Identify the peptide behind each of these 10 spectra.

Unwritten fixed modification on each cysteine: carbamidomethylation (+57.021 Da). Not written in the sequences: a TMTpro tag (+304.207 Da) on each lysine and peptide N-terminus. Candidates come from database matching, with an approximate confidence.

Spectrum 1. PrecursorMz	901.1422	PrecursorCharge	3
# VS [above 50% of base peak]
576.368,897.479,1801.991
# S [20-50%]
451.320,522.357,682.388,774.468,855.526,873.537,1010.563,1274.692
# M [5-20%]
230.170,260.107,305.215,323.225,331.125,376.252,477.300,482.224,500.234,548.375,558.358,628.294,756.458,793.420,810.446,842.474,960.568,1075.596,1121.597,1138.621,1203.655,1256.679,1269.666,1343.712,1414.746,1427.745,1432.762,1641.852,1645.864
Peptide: ATVPTVSDQASAMQLSQCAK
Est. probability: 0.99
Peaks accounted for:
576.37 b(3)
897.48 y(5)
451.32 y(1)
1274.69 b(10)
873.54 b(6)
682.39 y(3)
522.36 y(2)
855.53 b(6)-H2O
774.47 b(5)
1010.56 y(6)
376.25 b(1)
1075.60 b(8)
960.57 b(7)
810.45 y(4)
477.30 b(2)
756.46 b(5)-H2O
1203.66 b(9)
1414.75 b(12)-H2O
1269.67 y(8)
305.22 whole tag
260.11 int MQ
558.36 b(3)-H2O
628.29 int PTVSDQ
1138.62 y(7)
331.13 int SDQ
1343.71 b(11)-H2O
548.38 a(3)
793.42 y(4)-NH3
1256.68 b(10)-H2O
500.23 int PTVSD
1432.76 b(12)
1121.60 y(7)-NH3

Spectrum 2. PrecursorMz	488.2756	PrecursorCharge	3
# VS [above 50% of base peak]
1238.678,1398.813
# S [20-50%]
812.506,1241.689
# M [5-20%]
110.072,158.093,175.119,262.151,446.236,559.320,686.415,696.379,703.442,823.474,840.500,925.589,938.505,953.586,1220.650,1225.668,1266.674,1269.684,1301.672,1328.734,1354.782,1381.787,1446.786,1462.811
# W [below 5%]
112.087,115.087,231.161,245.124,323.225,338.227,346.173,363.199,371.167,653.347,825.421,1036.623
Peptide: RIEHLM[+15.9949]TSR
Est. probability: 0.99
Peaks accounted for:
812.51 a(4)
175.12 y(1)
110.07 Imm-H
1462.81 parent
696.38 y(6)-CH4SO
446.24 y(4)-CH4SO
925.59 a(5)
938.51 y(8)-CH4SO
840.50 b(4)
823.47 b(4)-NH3
703.44 b(3)
262.15 y(2)
559.32 y(5)-CH4SO
686.42 b(3)-NH3
158.09 y(1)-NH3
953.59 b(5)
346.17 y(3)-NH3
363.20 y(3)
1036.62 b(6)-CH4SO
245.12 y(2)-NH3
112.09 Imm-R-NH3
825.42 y(7)-CH4SO
231.16 b(1)^2

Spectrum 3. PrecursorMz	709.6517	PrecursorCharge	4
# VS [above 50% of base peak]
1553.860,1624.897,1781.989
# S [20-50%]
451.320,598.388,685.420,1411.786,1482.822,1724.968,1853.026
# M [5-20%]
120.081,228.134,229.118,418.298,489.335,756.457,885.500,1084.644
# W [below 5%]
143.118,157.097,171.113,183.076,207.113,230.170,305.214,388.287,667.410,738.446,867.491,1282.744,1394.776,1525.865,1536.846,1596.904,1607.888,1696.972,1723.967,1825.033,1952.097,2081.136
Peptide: LAPLNRDPTEAAAVGAVEASFK
Est. probability: 0.99
Peaks accounted for:
1624.90 b(13)
1553.86 b(12)
1482.82 b(11)
451.32 y(1)
685.42 y(3)
598.39 y(2)
1411.79 b(10)
756.46 y(4)
120.08 Imm-F
885.50 y(5)
229.12 int VE
489.34 b(2)
1084.64 b(7)
228.13 int LN
418.30 b(1)
867.49 y(5)-H2O
305.21 whole tag
143.12 int AV-CO
1596.90 a(13)
738.45 y(4)-H2O
171.11 int AV
1525.87 a(12)
1723.97 b(14)
667.41 y(3)-H2O
1282.74 b(9)
157.10 int VG
1536.85 b(12)-NH3

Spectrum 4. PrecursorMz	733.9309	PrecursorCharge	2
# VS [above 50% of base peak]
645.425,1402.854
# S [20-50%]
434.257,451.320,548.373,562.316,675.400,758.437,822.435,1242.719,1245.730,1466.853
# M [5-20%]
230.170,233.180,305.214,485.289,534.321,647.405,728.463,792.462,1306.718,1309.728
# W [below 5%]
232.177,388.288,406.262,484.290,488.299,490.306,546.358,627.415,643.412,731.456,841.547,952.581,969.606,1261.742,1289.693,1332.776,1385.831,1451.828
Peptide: EQLM[+15.9949]PPK
Est. probability: 0.99
Peaks accounted for:
645.43 y(3)
758.44 b(4)-CH4SO
675.40 b(3)
1466.85 parent
562.32 b(2)
451.32 y(1)
822.44 b(4)
434.26 b(1)
548.37 y(2)
728.46 y(4)-CH4SO
647.41 a(3)
305.21 whole tag
792.46 y(4)
534.32 a(2)
406.26 a(1)
841.55 y(5)-CH4SO
627.42 y(3)-H2O
969.61 y(6)-CH4SO

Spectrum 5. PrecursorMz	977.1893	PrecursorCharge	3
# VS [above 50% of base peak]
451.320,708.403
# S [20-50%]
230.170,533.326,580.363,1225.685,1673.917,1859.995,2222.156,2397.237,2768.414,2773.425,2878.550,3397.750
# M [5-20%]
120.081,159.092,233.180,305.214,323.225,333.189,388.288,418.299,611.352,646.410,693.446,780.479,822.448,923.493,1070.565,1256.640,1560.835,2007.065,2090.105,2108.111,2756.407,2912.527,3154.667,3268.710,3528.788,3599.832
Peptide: LDLPNRPDTSFLWFTNPCK
Est. probability: 0.99
Peaks accounted for:
708.40 y(3)
451.32 y(1)
1673.92 b(12)
1860.00 b(13)
533.33 b(2)
1225.69 b(8)
2222.16 b(16)
2397.24 y(17)
822.45 y(4)
1070.57 y(6)
305.21 whole tag
2007.07 b(14)
923.49 y(5)
1560.84 b(11)
418.30 b(1)
611.35 y(2)
646.41 b(3)
2108.11 b(15)
159.09 Imm-W
120.08 Imm-F
2090.11 b(15)-H2O
1256.64 y(7)

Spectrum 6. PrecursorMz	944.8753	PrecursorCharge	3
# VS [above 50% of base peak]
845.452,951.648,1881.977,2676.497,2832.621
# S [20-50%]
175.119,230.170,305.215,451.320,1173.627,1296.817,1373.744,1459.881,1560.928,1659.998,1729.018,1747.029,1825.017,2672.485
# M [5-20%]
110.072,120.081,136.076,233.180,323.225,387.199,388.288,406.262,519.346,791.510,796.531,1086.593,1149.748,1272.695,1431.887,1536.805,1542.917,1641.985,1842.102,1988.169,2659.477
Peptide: TLKPTFYTVSLQPFLTPDR
Est. probability: 0.99
Peaks accounted for:
2832.62 parent
845.45 y(7)
1881.98 y(16)
951.65 b(3)
175.12 y(1)
1173.63 y(10)
1560.93 b(8)
1459.88 b(7)
1747.03 b(10)
1373.74 y(12)
1729.02 b(10)-H2O
1296.82 b(6)
305.22 whole tag
1660.00 b(9)
1536.81 y(13)
1842.10 b(11)-H2O
1272.70 y(11)
120.08 Imm-F
1542.92 b(8)-H2O
406.26 b(1)
1988.17 b(12)
1149.75 b(5)
1641.99 b(9)-H2O
387.20 y(3)
136.08 Imm-Y
1431.89 a(7)
519.35 b(2)
1086.59 y(9)

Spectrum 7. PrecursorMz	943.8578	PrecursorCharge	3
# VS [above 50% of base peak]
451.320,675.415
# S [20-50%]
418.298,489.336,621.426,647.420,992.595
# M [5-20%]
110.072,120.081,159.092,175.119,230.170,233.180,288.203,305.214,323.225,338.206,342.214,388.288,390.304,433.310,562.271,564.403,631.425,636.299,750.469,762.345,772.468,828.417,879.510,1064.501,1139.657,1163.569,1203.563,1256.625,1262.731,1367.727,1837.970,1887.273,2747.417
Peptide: IAWPPPSEQGSLGNVLEEGIK
Est. probability: 0.99
Peaks accounted for:
675.42 b(3)
451.32 y(1)
489.34 b(2)
992.60 y(6)
621.43 y(3)
418.30 b(1)
647.42 a(3)
305.21 whole tag
879.51 y(5)
750.47 y(4)
772.47 b(4)
564.40 y(2)
636.30 int PPPSEQ
1262.73 y(9)
1837.97 b(15)
390.30 a(1)
1367.73 b(10)
433.31 y(1)-H2O
159.09 Imm-W

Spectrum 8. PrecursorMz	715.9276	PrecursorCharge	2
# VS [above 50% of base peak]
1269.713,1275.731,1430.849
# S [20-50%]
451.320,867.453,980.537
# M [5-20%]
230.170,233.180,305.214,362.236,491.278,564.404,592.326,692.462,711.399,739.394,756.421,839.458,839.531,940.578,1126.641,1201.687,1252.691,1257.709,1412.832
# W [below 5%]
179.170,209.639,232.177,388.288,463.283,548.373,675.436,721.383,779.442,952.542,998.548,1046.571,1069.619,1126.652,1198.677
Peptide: GETFQIK
Est. probability: 0.99
Peaks accounted for:
1430.85 parent
867.45 b(5)
451.32 y(1)
980.54 b(6)
564.40 y(2)
739.39 b(4)
592.33 b(3)
491.28 b(2)
305.21 whole tag
692.46 y(3)
839.53 y(4)
940.58 y(5)
362.24 b(1)
711.40 a(4)
839.46 a(5)
952.54 a(6)
463.28 a(2)
675.44 y(3)-NH3
721.38 b(4)-H2O
1069.62 y(6)

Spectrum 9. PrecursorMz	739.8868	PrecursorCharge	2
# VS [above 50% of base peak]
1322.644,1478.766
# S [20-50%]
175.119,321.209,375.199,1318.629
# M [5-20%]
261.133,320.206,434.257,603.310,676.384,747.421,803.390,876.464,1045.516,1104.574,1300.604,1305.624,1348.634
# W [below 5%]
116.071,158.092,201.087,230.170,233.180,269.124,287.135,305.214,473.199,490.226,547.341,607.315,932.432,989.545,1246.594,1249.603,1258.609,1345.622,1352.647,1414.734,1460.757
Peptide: ELEAELDAER
Est. probability: 0.99
Peaks accounted for:
1478.77 parent
375.20 y(3)
175.12 y(1)
876.46 b(5)
1045.52 y(9)
1104.57 b(7)
803.39 y(7)
676.38 b(3)
434.26 b(1)
603.31 y(5)
747.42 b(4)
547.34 b(2)
932.43 y(8)
490.23 y(4)
158.09 y(1)-NH3
989.55 b(6)
305.21 whole tag
287.14 y(2)-NH3
473.20 y(4)-NH3

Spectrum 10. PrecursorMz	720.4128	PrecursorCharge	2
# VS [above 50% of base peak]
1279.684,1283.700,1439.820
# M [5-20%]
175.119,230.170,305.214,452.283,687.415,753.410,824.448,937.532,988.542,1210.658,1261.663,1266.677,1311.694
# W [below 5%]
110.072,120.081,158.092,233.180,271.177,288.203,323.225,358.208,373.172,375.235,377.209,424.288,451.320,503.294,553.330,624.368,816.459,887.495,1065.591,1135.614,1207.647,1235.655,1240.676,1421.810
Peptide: FTAEAIQSLR
Est. probability: 0.99
Peaks accounted for:
1439.82 parent
824.45 b(5)
175.12 y(1)
687.42 y(6)
988.54 y(9)
753.41 b(4)
452.28 b(1)
937.53 b(6)
305.21 whole tag
887.50 y(8)
624.37 b(3)
158.09 y(1)-NH3
424.29 a(1)
553.33 b(2)
120.08 Imm-F
375.24 y(3)
1065.59 b(7)
288.20 y(2)
816.46 y(7)
358.21 y(3)-NH3
271.18 y(2)-NH3
373.17 int TAEA
503.29 y(4)

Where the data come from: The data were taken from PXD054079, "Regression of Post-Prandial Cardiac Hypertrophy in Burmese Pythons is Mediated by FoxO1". The sample comes from Python bivittatus. The protein sample was treated with trypsin for digestion. The mass spectrometer used for acquisition was Q Exactive HF-X. Fragment peaks have been charge-reduced to 1+ wherever their charge could be determined.